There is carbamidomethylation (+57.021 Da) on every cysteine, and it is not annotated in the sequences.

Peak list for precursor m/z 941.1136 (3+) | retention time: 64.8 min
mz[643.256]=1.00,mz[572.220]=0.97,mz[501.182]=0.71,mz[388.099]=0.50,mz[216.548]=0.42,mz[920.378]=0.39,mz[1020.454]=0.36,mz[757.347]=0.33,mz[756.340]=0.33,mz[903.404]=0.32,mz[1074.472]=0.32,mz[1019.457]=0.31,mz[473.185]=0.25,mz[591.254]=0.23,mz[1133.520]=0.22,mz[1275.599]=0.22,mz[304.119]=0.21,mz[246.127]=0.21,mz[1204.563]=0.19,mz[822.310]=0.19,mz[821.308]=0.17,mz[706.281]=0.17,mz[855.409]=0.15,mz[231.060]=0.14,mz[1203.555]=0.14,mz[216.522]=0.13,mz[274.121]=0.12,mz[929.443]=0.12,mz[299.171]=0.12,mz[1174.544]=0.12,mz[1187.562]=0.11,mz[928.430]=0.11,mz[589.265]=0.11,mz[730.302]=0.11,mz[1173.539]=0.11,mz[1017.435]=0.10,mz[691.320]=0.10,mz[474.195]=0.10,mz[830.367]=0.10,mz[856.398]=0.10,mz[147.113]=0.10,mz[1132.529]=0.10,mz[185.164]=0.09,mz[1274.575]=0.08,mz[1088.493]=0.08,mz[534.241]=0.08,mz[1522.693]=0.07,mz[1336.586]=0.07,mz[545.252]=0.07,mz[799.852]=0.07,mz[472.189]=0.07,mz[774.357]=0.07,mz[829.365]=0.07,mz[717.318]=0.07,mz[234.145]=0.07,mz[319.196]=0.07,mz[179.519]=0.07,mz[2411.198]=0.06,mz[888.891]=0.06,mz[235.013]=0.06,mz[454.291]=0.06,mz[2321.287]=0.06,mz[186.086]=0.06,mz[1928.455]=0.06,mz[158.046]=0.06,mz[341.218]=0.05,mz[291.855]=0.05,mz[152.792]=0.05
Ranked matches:
#1 CISEVQASNVVLGQYVGNPDGEGEATK - 99%
Modifications: only the fixed ones | Chemical formula: C118H189N33O45S | Precursor error: -1.6 ppm | Share of listed intensity explained: 17% | Bonds covered: 13 of 26 | Protein: Glucose-6-phosphate 1-dehydrogenase (G6PD, A0AAA9SCJ6) | Protein positions: 364-390 | Taxon: Bos taurus | Precursor neutral mass: 2820.319 Da | Order taken from the database: C1-I2, S3-V5, A7-V10, L12-Q14, P19-D20, G21-E24, A25-T26
Annotation: y1 = 147.113; a2 = 246.127; b2 = 274.121; y3 = 319.196; b4-H2O = 472.189; b5 = 589.265; y7 = 691.320; b6 = 717.318; y9 = 903.404; y10 = 1017.435; y11 = 1074.472; b10 = 1088.493; y12 = 1173.539; y12 13C = 1174.544; b11 = 1187.562; y13 = 1336.586

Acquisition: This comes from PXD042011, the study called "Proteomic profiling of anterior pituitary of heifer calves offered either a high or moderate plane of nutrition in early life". In terms of species, the sample is from Bos taurus. Experimental condition: material: anterior pituitary; time: 21 weeks of age. Protein digestion was performed with trypsin. The mass spectrometer used was Q Exactive HF, with HCD as the fragmentation method.